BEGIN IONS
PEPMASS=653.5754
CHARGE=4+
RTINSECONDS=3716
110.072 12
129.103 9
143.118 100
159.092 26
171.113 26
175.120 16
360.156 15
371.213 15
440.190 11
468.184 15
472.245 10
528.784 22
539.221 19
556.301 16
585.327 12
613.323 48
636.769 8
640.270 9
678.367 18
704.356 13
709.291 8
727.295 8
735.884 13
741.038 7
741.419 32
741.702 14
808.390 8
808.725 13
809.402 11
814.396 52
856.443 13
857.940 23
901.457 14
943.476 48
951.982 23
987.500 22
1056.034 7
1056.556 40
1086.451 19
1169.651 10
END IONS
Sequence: AVSDQHATSPFDWLLSDKGPFHR (0.99)
PTMs: none
Share of listed intensity explained: 82%
Bonds covered: 16 of 22
Protein match: BMP/retinoic acid-inducible neural-specific protein 3 (BRINP3, Q76B58)
Position in protein: 34-56
Taxon: Homo sapiens
Measured neutral mass: 2610.272 Da
Labelled peaks: 110.072 imm. H | 143.118 a2 | 159.092 imm. W | 171.113 b2 | 175.120 y1 | 360.156 int PFD | 371.213 y6 2+ | 468.184 int SDQH | 472.245 y8 2+ | 528.784 y9 2+ | 556.301 y4 | 585.327 y10 2+ | 613.323 y5 | 678.367 y11 2+ | 704.356 y18 3+ | 735.884 y12 2+ | 741.419 y6 | 814.396 y21 3+ | 856.443 y7 | 857.940 y14 2+ | 901.457 y15 2+ | 943.476 y8 | 951.982 y16 2+ | 987.500 y17 2+ | 1056.034 y18 2+ | 1056.556 y9 | 1169.651 y10

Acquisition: The sample was obtained from Homo sapiens. The fragmentation method was HCD.